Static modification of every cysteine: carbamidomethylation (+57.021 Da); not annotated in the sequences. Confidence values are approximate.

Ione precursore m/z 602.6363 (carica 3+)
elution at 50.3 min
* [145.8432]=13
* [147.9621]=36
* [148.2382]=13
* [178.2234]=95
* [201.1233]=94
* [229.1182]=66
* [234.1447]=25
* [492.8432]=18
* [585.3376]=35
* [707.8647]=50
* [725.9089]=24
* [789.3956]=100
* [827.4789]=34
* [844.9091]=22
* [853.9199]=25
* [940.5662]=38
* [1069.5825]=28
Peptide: VEYSEEELK[GG]THISK
Match confidence: 99%
Next best: none in contention
PTMs: a diglycine remnant of ubiquitin on K9 | Chemical formula: C78H124N20O29 | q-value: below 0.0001 | Neutral mass: 1804.887 Da
Assignments: 201.1233 is a2 | 229.1182 is b2 | 234.1447 is y2 | 585.3376 is y5 | 707.8647 is y11²⁺ | 789.3956 is y12²⁺ | 827.4789 is y6 | 844.9091 is y13-H2O²⁺ | 853.9199 is y13²⁺ | 940.5662 is y7 | 1069.5825 is y8

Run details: The material is from Homo sapiens. Digestion: trypsin. Instrument: Orbitrap Fusion Lumos, HCD.